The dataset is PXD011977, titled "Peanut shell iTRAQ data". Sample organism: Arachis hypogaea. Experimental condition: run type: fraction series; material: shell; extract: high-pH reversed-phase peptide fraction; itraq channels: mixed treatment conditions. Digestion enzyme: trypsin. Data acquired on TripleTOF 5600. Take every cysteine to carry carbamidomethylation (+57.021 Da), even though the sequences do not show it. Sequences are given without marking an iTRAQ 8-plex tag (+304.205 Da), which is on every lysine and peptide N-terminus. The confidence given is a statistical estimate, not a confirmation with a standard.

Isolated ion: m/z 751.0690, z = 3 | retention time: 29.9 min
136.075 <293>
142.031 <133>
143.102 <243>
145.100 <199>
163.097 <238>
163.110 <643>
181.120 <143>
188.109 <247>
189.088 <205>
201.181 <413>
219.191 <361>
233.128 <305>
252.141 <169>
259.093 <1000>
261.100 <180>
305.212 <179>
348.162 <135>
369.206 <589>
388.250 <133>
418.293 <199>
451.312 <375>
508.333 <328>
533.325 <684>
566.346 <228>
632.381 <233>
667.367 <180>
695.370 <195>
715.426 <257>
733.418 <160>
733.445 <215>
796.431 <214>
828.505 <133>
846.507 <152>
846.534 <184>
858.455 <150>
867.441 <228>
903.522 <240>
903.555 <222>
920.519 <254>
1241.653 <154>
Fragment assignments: 451.31 -> y1 +K; 566.35 -> y2 +D; 858.46 -> y4 +YE; 418.29 -> b1 +L; 533.33 -> b2 +D; 632.38 -> b3 +V; 733.45 -> b4 +T; 846.53 -> b5 +I; 903.56 -> b6 +G; 715.43 -> b4-H2O; 828.51 -> b5-H2O; 136.08 -> imm. Y; 305.21 -> whole tag
Match: LDVTIGPYETYEDK
Assignment confidence: 99%
Modifications: only the fixed ones
Formula: C88[13C]14H159N21[15N]2O33
Error: -1.3 ppm
Intensity explained: 31%
Bond coverage: 9 of 13
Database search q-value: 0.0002
Neutral mass: 2250.185 Da
Stretches of unproven order: P7-T10, Y11-E12